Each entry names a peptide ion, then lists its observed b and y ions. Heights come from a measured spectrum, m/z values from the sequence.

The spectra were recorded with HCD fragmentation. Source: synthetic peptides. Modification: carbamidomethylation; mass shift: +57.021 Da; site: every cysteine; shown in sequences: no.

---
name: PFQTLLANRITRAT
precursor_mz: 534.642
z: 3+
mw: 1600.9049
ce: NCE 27
msms:
  - [120.0655, 1, "y1"]
  - [245.1284, 18, "b2"]
  - [347.2037, 1, "y3"]
  - [359.2219, 1, "y6^2"]
  - [373.1870, 8, "b3"]
  - [416.2434, 1, "y7^2"]
  - [448.2514, 1, "y4"]
  - [451.7620, 4, "y8^2"]
  - [474.2347, 2, "b4"]
  - [508.3040, 10, "y9^2"]
  - [521.2957, 1, "b9^2"]
  - [561.3355, 1, "y5"]
  - [564.8460, 10, "y10^2"]
  - [577.8376, 1, "b10^2"]
  - [587.3188, 1, "b5"]
  - [615.3699, 43, "y11^2"]
  - [679.3992, 100, "y12^2"]
  - [700.4028, 1, "b6"]
  - [752.9333, 55, "y13^2"]
  - [885.4828, 1, "b8"]

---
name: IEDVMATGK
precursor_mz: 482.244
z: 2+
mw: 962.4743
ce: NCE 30
msms:
  - [147.1128, 8, "y1"]
  - [204.1343, 14, "y2"]
  - [243.1339, 37, "b2"]
  - [305.1819, 33, "y3"]
  - [358.1609, 14, "b3"]
  - [376.2191, 24, "y4"]
  - [507.2596, 29, "y5"]
  - [606.3279, 20, "y6"]
  - [721.3549, 100, "y7"]
  - [850.3975, 68, "y8"]

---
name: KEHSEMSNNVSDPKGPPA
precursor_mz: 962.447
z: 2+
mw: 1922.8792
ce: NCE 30
msms:
  - [187.1077, 9, "y2"]
  - [258.1448, 1, "b2"]
  - [284.1605, 44, "y3"]
  - [341.1819, 20, "y4"]
  - [395.2037, 7, "b3"]
  - [469.2769, 3, "y5"]
  - [482.2358, 3, "b4"]
  - [566.3297, 100, "y6"]
  - [578.7562, 1, "b10^2"]
  - [611.2784, 6, "b5"]
  - [679.7857, 2, "b12^2"]
  - [681.3566, 3, "y7"]
  - [728.3121, 1, "b13^2"]
  - [742.3188, 7, "b6"]
  - [768.3887, 8, "y8"]
  - [792.3596, 5, "b14^2"]
  - [820.8703, 7, "b15^2"]
  - [829.3509, 3, "b7"]
  - [833.8781, 14, "y16^2"]
  - [867.4570, 2, "y9"]
  - [869.3967, 8, "b16^2"]
  - [898.3994, 5, "y17^2"]
  - [917.9230, 4, "b17^2"]
  - [943.3938, 3, "b8"]
  - [981.5000, 2, "y10"]
  - [1057.4368, 4, "b9"]
  - [1095.5430, 2, "y11"]
  - [1156.5051, 9, "b10"]
  - [1182.5750, 3, "y12"]
  - [1243.5372, 3, "b11"]
  - [1313.6155, 2, "y13"]
  - [1358.5641, 35, "b12"]
  - [1640.7333, 1, "b15"]

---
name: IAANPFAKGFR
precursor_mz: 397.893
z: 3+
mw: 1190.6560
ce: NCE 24
msms:
  - [175.1190, 2, "y1"]
  - [185.1284, 12, "b2"]
  - [254.1555, 1, "y4^2"]
  - [256.1656, 1, "b3"]
  - [289.6741, 1, "y5^2"]
  - [322.1874, 1, "y2"]
  - [363.2083, 2, "y6^2"]
  - [370.2085, 1, "b4"]
  - [379.2088, 8, "y3"]
  - [411.7347, 71, "y7^2"]
  - [467.2613, 1, "b5"]
  - [468.7561, 21, "y8^2"]
  - [504.2747, 45, "y9^2"]
  - [507.3038, 8, "y4"]
  - [539.7933, 100, "y10^2"]
  - [578.3409, 12, "y5"]
  - [725.4093, 6, "y6"]
  - [822.4621, 28, "y7"]
  - [936.5050, 2, "y8"]